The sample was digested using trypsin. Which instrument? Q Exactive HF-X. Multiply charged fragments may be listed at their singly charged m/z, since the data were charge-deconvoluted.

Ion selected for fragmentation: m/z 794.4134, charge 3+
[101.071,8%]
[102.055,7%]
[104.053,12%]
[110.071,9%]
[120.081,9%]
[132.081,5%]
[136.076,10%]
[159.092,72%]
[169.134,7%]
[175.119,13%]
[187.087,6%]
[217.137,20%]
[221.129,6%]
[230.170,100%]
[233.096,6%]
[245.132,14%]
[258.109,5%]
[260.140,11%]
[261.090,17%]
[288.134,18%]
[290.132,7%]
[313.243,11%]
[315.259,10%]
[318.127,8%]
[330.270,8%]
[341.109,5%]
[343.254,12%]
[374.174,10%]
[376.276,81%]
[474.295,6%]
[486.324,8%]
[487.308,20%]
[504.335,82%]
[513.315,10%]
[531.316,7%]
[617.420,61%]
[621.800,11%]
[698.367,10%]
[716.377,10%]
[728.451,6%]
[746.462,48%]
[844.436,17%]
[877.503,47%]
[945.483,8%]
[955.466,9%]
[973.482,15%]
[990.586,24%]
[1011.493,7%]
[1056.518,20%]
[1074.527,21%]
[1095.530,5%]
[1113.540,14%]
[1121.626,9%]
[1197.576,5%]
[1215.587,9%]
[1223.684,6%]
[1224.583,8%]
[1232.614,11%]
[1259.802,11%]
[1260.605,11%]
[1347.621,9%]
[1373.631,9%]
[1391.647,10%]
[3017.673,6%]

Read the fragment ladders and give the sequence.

From precursor m/z 794.4134 and charge 3+, the neutral mass comes to 2380.218 Da.

The y series is read from the C-terminus and starts from water plus a proton (19.018):
y1 376.276: +357.258 = K(+229.16)
y2 504.335: +128.059 = Q
y3 617.420: +113.085 = L/I
y4 746.462: +129.042 = E
y5 877.503: +131.041 = M
y6 990.586: +113.083 = L/I
y7 1121.626: +131.040 = M
Delta (MH+ - last y): 1259.60 = a gap that this step does not resolve

In the b series, reading runs from the N-terminus and begins at a proton (1.007):
b(n) 716.377: +715.370 = a gap that this step does not resolve
b(n) 844.436: +128.059 = Q
b(n) 973.482: +129.046 = E
b(n) 1074.527: +101.045 = T
b(n) 1260.605: +186.078 = W
b(n) 1391.647: +131.042 = M

So far the sequence reads {715.370}QETWMLMELQK[+229.1629], with masses in place of the unread parts. Leu and Ile weigh the same, so both are written L.

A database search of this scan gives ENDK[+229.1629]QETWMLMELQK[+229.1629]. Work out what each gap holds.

Gap 715.370 -> ENDK[+229.1629] (715.370)
Whole peptide: calculated 2380.217 Da, measured 2380.218.

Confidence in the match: secure
What each peak is:
y1+: 376.276
y2+: 504.335
y3+: 617.420
y4+: 746.462
y5+: 877.503
y6+: 990.586
y7+: 1121.626
b4+: 716.377
b5+: 844.436
b6+: 973.482
b7+: 1074.527
b8+: 1260.605
b9+: 1391.647
y2-H2O+: 486.324
y2-NH3+: 487.308
y4-H2O+: 728.451
b3-H2O+: 341.109
b4-H2O+: 698.367
b6-H2O+: 955.466
b7-H2O+: 1056.518
b8-H2O++: 621.800
b9-H2O+: 1373.631
a1+: 102.055
a6+: 945.483
a8+: 1232.614
int ML-CO: 217.137
int ME-CO: 233.096
int ML: 245.132
int QE: 258.109
int TW-CO: 260.140
int ME: 261.090
int TW: 288.134
int WM-CO: 290.132
int WM: 318.127
int LME: 374.174
Imm-Q: 101.071
Imm-M: 104.053
Imm-W: 159.092
cleaved tag: 230.170